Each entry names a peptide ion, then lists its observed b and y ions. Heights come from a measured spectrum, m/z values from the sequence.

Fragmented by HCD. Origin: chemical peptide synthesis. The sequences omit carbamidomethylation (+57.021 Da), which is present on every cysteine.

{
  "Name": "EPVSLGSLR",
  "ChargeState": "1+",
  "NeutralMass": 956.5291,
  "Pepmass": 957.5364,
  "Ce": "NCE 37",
  "msms": [[175.1190, 549, "y1"], [227.1026, 110, "b2"], [288.2030, 90, "y2"], [326.1711, 60, "b3"], [375.2350, 50, "y3"], [413.2031, 110, "b4"], [432.2565, 120, "y4"], [526.2871, 30, "b5"], [545.3406, 110, "y5"], [583.3086, 40, "b6"], [632.3726, 80, "y6"], [670.3406, 20, "b7"], [731.4410, 40, "y7"], [828.4938, 999, "y8"]]
}

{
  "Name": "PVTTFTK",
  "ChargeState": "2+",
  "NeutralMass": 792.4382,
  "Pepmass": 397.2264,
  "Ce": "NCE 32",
  "msms": [[147.1128, 330, "y1"], [197.1284, 360, "b2"], [248.1605, 639, "y2"], [298.1761, 110, "b3"], [395.2289, 410, "y3"], [399.2238, 80, "b4"], [496.2766, 230, "y4"], [546.2922, 20, "b5"], [597.3243, 999, "y5"], [696.3926, 569, "y6"]]
}

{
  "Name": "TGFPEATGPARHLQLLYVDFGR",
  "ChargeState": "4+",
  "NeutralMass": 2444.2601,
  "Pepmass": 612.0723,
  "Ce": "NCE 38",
  "msms": [[159.0764, 230, "b2"], [175.1190, 160, "y1"], [232.1404, 40, "y2"], [297.1557, 20, "y5²⁺"], [306.1448, 100, "b3"], [378.6874, 20, "y6²⁺"], [379.2088, 999, "y3"], [494.2358, 320, "y4"], [562.3143, 20, "y14³⁺"], [593.3042, 330, "y5"], [603.2773, 20, "b6"], [668.3439, 30, "b13²⁺"], [714.0481, 30, "y19³⁺"], [732.3731, 40, "b14²⁺"], [756.3675, 609, "y6"], [794.4413, 20, "y13²⁺"], [842.9677, 160, "y14²⁺"], [869.4516, 250, "y7"], [871.4785, 280, "y15²⁺"], [922.0023, 230, "y16²⁺"], [957.5209, 440, "y17²⁺"], [982.5356, 150, "y8"], [1022.0422, 260, "y18²⁺"], [1070.5685, 30, "y19²⁺"], [1110.5942, 80, "y9"], [1223.6783, 40, "y10"], [1360.7372, 40, "y11"]]
}

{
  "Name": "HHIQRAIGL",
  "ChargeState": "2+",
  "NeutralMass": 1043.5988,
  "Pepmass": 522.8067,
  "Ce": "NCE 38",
  "msms": [[132.1019, 60, "y1"], [189.1234, 50, "y2"], [275.1251, 400, "b2"], [336.6881, 70, "b5²⁺"], [372.2066, 60, "b6²⁺"], [388.2092, 20, "b3"], [428.7487, 30, "b7²⁺"], [454.2773, 290, "y8²⁺"], [457.2594, 20, "b8²⁺"], [529.3456, 50, "y5"], [657.4042, 589, "y6"], [770.4883, 999, "y7"], [907.5472, 509, "y8"]]
}

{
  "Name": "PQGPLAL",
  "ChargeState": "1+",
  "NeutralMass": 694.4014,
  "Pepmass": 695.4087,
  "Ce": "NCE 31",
  "msms": [[226.1186, 659, "b2"], [283.1401, 669, "b3"], [380.1928, 100, "b4"], [413.2758, 440, "y4"], [470.2973, 769, "y5"], [493.2769, 509, "b5"], [564.3140, 999, "b6"], [598.3559, 110, "y6"]]
}

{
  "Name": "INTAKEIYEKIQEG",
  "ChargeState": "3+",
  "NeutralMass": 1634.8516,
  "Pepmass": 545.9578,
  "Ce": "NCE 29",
  "msms": [[205.0819, 40, "y2"], [228.1343, 400, "b2"], [329.1819, 120, "b3"], [333.1405, 160, "y3"], [433.7163, 30, "y7²⁺"], [446.2245, 60, "y4"], [528.3140, 40, "b5"], [574.3195, 240, "y5"], [595.8244, 50, "b10²⁺"], [618.8271, 170, "y10²⁺"], [652.3665, 30, "b11²⁺"], [654.3457, 180, "y11²⁺"], [657.3566, 280, "b6"], [703.3621, 340, "y6"], [704.8696, 749, "y12²⁺"], [716.3958, 70, "b12²⁺"], [761.8910, 999, "y13²⁺"], [770.4407, 170, "b7"], [866.4254, 440, "y7"], [933.5040, 30, "b8"], [979.5095, 130, "y8"], [1062.5466, 50, "b9"], [1108.5521, 130, "y9"], [1190.6416, 90, "b10"], [1236.6471, 30, "y10"]]
}

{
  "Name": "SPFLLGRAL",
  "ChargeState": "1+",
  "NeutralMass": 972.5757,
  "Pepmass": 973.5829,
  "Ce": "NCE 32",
  "msms": [[185.0921, 150, "b2"], [332.1605, 609, "b3"], [359.2401, 180, "y3"], [416.2616, 170, "y4"], [445.2445, 999, "b4"], [558.3286, 360, "b5"], [771.4512, 919, "b7"], [842.4883, 420, "b8"]]
}

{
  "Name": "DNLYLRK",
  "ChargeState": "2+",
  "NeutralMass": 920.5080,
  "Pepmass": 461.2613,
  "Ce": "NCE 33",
  "msms": [[147.1128, 50, "y1"], [230.0771, 979, "b2"], [290.1843, 20, "y4²⁺"], [303.2139, 110, "y2"], [343.1612, 140, "b3"], [346.7263, 130, "y5²⁺"], [403.7478, 150, "y6²⁺"], [416.2980, 450, "y3"], [506.2245, 20, "b4"], [579.3613, 999, "y4"], [692.4454, 460, "y5"], [775.4097, 40, "b6"]]
}

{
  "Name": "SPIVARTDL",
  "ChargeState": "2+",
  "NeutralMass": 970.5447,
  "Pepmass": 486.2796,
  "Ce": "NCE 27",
  "msms": [[132.1019, 20, "y1"], [185.0921, 300, "b2"], [298.1761, 230, "b3"], [394.2372, 30, "y7²⁺"], [397.2445, 70, "b4"], [420.7323, 40, "b8²⁺"], [442.7636, 470, "y8²⁺"], [468.2816, 10, "b5"], [504.2776, 60, "y4"], [575.3148, 569, "y5"], [624.3828, 20, "b6"], [674.3832, 999, "y6"], [787.4672, 529, "y7"], [840.4574, 30, "b8"], [884.5200, 30, "y8"]]
}

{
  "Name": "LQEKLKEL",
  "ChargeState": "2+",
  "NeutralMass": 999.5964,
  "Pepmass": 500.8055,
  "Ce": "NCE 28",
  "msms": [[132.1019, 200, "y1"], [242.1499, 400, "b2"], [435.2582, 400, "b7²⁺"], [759.4611, 999, "y6"]]
}

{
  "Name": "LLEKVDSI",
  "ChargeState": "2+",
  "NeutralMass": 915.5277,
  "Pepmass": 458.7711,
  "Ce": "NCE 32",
  "msms": [[132.1019, 310, "y1"], [219.1339, 200, "y2"], [227.1754, 300, "b2"], [334.1609, 40, "y3"], [356.2180, 20, "b3"], [402.2291, 50, "y7²⁺"], [433.2293, 70, "y4"], [484.3130, 40, "b4"], [561.3243, 330, "y5"], [583.3813, 70, "b5"], [690.3668, 999, "y6"], [698.4083, 90, "b6"], [785.4404, 200, "b7"], [803.4509, 470, "y7"]]
}